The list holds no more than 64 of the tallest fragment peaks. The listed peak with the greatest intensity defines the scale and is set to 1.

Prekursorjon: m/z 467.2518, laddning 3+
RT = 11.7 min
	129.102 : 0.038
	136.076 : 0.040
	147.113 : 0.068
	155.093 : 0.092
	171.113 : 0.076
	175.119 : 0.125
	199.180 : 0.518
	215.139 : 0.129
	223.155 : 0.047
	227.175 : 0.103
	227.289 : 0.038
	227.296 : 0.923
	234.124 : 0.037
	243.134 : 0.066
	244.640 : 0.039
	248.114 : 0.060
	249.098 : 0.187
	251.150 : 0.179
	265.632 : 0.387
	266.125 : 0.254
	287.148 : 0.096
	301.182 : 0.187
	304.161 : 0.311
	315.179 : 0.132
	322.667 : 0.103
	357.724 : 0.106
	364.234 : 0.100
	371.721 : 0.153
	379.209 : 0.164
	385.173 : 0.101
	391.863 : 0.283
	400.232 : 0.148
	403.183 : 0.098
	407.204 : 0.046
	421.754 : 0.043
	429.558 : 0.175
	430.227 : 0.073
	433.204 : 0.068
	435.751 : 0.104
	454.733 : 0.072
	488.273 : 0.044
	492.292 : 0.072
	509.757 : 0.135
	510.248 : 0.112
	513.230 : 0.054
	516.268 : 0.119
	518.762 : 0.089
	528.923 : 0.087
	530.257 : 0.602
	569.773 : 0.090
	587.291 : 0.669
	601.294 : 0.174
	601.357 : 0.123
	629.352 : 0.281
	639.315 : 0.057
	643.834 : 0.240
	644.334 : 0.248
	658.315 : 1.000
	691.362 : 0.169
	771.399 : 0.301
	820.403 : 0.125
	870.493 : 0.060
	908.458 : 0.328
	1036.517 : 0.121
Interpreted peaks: 175.119 = y(1)+ | 304.161 = y(2)+ | 433.204 = y(3)+ | 530.257 = y(4)+ | 265.632 = y(4)++ | 601.294 = y(5)+ | 658.315 = y(6)+ | 771.399 = y(7)+ | 908.458 = y(8)+ | 454.733 = y(8)++ | 1036.517 = y(9)+ | 518.762 = y(9)++ | 587.291 = y(10)++ | 391.863 = y(10)+++ | 643.834 = y(11)++ | 429.558 = y(11)+++ | 227.175 = b(2)+ | 364.234 = b(3)+ | 492.292 = b(4)+ | 629.352 = b(5)+ | 315.179 = b(5)++ | 371.721 = b(6)++ | 400.232 = b(7)++ | 870.493 = b(8)+ | 435.751 = b(8)++ | 513.230 = y(4)-NH3+ | 509.757 = y(9)-H2O++ | 510.248 = y(9)-NH3++ | 199.180 = a(2)+ | 601.357 = a(5)+ | 171.113 = internal-LG | 223.155 = internal-LH-CO | 251.150 = internal-LH | 266.125 = internal-HQ | 379.209 = internal-LHQ | 403.183 = internal-HQH | 516.268 = internal-LHQH | 644.334 = y(11)++ 13C
Interpretation: ILHQHLGAPEER
How sure: almost certain
Elemental formula: C61H98N20O18; Calculated monoisotopic mass: 1398.7368 Da; Share of listed intensity explained: 73%; Backbone bonds with an ion: 11 of 11; Protein: Myoferlin (MYOF, Q9NZM1); Observed mass: 1398.734 Da; Order taken from the database: none

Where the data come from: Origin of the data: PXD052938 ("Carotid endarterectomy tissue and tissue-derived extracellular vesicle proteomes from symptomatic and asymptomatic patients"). The sample was prepared from Homo sapiens. The protease used was trypsin. Instrument used: Orbitrap Exploris 480. Fragmentation used: HCD.